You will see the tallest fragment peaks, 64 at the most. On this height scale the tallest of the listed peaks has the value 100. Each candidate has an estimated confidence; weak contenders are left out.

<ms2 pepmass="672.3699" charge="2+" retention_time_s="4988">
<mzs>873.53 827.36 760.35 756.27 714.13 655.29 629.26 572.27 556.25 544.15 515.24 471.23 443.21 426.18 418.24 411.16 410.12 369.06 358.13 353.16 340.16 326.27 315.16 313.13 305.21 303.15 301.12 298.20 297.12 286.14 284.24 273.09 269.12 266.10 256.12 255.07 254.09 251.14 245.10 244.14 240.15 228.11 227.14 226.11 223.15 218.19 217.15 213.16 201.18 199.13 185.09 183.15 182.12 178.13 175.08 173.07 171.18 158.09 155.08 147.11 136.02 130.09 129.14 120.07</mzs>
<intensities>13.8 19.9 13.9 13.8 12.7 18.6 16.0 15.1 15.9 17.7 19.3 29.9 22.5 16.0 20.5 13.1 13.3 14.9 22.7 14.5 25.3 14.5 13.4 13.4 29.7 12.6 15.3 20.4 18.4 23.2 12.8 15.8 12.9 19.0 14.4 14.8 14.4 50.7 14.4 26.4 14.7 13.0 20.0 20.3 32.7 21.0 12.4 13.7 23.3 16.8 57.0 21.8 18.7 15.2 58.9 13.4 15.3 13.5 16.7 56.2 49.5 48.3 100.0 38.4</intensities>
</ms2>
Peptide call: IGYHLGDAVLSAK
Posterior probability: 0.99
Not ruled out: none in contention
Elemental formula: C61H98N16O18
Calculated monoisotopic mass: 1342.7245 Da
Precursor mass error: +0.6 ppm
Explained intensity: 29%
Backbone bonds with an ion: 9 of 12
Protein match: Phospholipase A1 (pldA, P0A922)
Position in protein: 219-231
Explained peaks:
ion	m/z
y1-H2O	129.14
immonium Y	136.02
y1	147.11
b2	171.18
y2	218.19
y3	305.21
y4	418.24
a4	443.21
b4	471.23
a5	556.25
b7	756.27
y8	760.35
b8	827.36
y9	873.53

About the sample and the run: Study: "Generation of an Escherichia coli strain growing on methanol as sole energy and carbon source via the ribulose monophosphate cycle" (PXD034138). The sample analysed here came from Escherichia coli. The study compares the proteome of an ancestral methanol-dependent Escherichia coli strain (BW25113 ΔfrmA ΔtpiA expressing mdh, hps and phi) grown on methanol plus pyruvate with that of an evolved synthetic methylotroph grown on methanol alone. Five biological replicate cultures per strain were harvested at mid-exponential phase and analysed by label-free proteomics. Proteolysis was carried out with trypsin. Instrument = Orbitrap Fusion Lumos. Fragment tolerance: 0.5 m/z.